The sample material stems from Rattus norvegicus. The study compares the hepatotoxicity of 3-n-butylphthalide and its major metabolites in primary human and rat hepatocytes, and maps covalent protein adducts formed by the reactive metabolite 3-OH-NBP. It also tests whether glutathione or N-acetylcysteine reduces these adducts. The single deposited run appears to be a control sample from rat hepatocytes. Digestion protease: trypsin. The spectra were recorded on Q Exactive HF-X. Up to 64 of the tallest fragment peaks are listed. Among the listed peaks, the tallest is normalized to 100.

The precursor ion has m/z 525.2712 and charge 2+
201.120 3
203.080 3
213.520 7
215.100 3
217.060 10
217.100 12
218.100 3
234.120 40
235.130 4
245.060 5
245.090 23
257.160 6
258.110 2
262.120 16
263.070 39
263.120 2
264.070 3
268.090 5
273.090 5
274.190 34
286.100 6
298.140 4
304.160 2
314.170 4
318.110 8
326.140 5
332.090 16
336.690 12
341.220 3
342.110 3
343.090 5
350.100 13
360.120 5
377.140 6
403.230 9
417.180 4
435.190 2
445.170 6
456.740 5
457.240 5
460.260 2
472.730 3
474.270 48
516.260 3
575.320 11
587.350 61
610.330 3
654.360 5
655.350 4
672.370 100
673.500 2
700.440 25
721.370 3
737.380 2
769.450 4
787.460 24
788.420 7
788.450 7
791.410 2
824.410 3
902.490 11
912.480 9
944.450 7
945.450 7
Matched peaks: {"y(2) +VR": 274.190, "y(3) +E": 403.230, "y(4) +A": 474.270, "y(5) +I": 587.350, "y(6) +I": 700.440, "y(7) +S": 787.460, "y(8) +D": 902.490, "b(2) +M(ox)D": 263.070, "b(3) +S": 350.100, "y(2)-NH3": 257.160, "y(4)-NH3": 457.240, "y(7)-H2O": 769.450, "b(2)-H2O": 245.060, "b(3)-H2O": 332.090, "b(4)-H2O": 445.170, "parent-H2O(2+)": 516.260, "internal IAE": 314.170}
Proposed sequence: M(ox)DSIIAEVR, almost certain, 99%
Mods: oxidation on M1; Formula: C43H76N12O16S; Calculated monoisotopic mass: 1048.5223 Da; Error: +5.3 ppm; Measured neutral mass: 1048.528 Da; Specificity: one end was not made by the enzyme